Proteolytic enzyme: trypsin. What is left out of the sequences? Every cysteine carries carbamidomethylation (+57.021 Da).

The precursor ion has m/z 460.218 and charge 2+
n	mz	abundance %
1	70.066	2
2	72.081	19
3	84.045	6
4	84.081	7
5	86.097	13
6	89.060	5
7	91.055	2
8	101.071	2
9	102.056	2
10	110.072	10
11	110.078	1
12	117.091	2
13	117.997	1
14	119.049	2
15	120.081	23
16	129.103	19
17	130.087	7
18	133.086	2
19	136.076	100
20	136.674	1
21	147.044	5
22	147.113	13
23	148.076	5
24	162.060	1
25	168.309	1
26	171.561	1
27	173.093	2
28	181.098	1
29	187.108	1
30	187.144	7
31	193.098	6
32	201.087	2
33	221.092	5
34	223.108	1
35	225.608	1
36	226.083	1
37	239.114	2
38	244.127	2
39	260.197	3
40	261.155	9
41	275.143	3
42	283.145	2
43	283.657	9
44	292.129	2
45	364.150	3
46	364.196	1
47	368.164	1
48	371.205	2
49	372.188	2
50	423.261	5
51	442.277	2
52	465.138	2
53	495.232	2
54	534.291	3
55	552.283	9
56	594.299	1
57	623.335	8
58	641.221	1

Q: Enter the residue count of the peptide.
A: 7 residues.

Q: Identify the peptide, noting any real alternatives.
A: YGFYQNK (prob. 0.90)

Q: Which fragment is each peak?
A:
m/z 147.11: y1
m/z 261.16: y2
m/z 552.28: y4
m/z 221.09: b2
m/z 368.16: b3
m/z 129.10: y1-H2O
m/z 130.09: y1-NH3
m/z 244.13: y2-NH3
m/z 371.21: y3-H2O
m/z 372.19: y3-NH3
m/z 193.10: a2
m/z 292.13: int. YQ
m/z 84.05: imm(Q-NH3)
m/z 84.08: imm(K-NH3)
m/z 101.07: imm(Q)
m/z 120.08: imm(F)
m/z 136.08: imm(Y)

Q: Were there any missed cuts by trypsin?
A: None were missed.